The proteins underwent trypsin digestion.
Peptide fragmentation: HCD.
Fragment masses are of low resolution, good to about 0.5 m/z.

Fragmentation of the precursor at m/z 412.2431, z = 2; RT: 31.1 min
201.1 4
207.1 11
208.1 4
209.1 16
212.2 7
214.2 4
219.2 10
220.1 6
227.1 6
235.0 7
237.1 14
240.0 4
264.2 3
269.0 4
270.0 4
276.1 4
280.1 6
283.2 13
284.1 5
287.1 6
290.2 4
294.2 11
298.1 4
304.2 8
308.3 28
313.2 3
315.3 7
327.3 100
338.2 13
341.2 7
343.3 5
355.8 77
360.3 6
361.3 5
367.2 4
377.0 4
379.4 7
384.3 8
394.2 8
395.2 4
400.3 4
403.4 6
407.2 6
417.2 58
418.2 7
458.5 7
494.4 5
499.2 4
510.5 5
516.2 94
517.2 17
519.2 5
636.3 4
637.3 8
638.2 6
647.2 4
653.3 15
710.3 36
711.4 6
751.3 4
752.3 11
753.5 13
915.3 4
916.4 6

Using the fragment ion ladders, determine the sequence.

The precursor ion (m/z 412.2431, charge 2+) has a neutral mass of 822.472 Da.

y series, C-terminal residue first, counted from water plus a proton (19.018):
y2 304.2: +285.2 = a gap that fits E + R, or V + W (order open)
y3 417.2: +113.0 = L/I
y4 516.2: +99.0 = V
y5 653.3: +137.1 = H
y6 710.3: +57.0 = G
Mass difference, last y ion to MH+: 113.2 = L/I

b series from the N-terminal end, starting value H+ (1.007):
b 308.3: +307.3 = a gap that fits C(+57.02) + F, or C(+57.02) + M(+15.99) (order open)
b 407.2: +98.9 = V
Remainder from the last b ion to MH+ minus water: 398.3 = residues not identified by this step

That gives LGHVL[285.2 Da]; these steps do not settle the rest. L is written for L/I.

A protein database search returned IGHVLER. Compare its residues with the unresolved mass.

The gap of 285.2 is ER, calculated 285.144.
Peptide mass: 822.471 Da (calculated).

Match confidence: very strong, 99%
Interpreted peaks: 280.1 a3, 287.1 y2-NH3, 290.2 b3-H2O, 304.2 y2, 308.3 b3, 327.3 y5++, 355.8 y6++, 400.3 y3-NH3, 407.2 b4, 417.2 y3, 418.2 y3 M+1, 499.2 y4-NH3, 516.2 y4, 517.2 y4 M+1, 636.3 y5-NH3, 653.3 y5, 710.3 y6, 711.4 y6 M+1